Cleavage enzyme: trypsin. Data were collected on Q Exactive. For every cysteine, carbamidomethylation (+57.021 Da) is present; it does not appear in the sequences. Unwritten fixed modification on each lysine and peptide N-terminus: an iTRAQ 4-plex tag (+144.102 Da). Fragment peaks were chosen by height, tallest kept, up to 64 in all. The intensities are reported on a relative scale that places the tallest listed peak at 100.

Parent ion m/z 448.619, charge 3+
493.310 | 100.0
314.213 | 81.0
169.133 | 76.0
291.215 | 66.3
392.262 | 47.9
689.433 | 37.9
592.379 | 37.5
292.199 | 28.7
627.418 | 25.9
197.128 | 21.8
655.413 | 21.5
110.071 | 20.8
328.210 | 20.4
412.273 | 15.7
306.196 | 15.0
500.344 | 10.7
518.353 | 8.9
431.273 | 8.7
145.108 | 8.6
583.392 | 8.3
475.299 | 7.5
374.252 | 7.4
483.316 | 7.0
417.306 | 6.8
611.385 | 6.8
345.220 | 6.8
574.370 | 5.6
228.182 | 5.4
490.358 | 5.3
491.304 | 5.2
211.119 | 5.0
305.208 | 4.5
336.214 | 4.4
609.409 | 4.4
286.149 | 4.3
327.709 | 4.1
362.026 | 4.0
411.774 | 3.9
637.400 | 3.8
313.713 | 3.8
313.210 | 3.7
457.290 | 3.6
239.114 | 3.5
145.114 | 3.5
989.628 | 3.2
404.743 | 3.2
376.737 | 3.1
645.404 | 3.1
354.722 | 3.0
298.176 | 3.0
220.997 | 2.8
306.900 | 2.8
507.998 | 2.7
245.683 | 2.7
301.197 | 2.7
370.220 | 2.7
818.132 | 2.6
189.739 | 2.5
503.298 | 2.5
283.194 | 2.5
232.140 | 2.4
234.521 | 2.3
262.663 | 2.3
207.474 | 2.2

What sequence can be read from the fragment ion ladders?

A neutral mass of 1342.835 Da follows from the precursor at m/z 448.619 with charge 3+.

For the y series, read from the C-terminus and start from water plus a proton (19.018):
y1 291.215: +272.197 = K(+144.10)
y2 392.262: +101.047 = T
y3 493.310: +101.048 = T
y4 592.379: +99.069 = V
y5 689.433: +97.054 = P
From the final y ion to the whole peptide (MH+): 654.41 = residues not identified by this step

b ladder from the N-terminus, baseline proton = 1.007:
b1 417.306: +416.299 = K(+144.10) with the terminal +144.10
b2 518.353: +101.047 = T
b3 655.413: +137.060 = H

The peptide that matches is KTHPVTTK, with a calculated mass of 1342.830 Da.

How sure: secure, 99%
Fragment ions: 110.07 imm. H, 145.11 cleaved tag, 169.13 int PV-CO, 197.13 int PV, 211.12 int TH-CO, 239.11 int TH, 291.22 y1, 298.18 int PVT, 328.21 b3++, 336.21 y5-H2O++, 345.22 y5++, 374.25 y2-H2O, 376.74 b4++, 392.26 y2, 404.74 y6-H2O++, 417.31 b1, 475.30 y3-H2O, 490.36 a2, 493.31 y3, 500.34 b2-H2O, 518.35 b2, 574.37 y4-H2O, 592.38 y4, 627.42 a3, 637.40 b3-H2O, 655.41 b3, 689.43 y5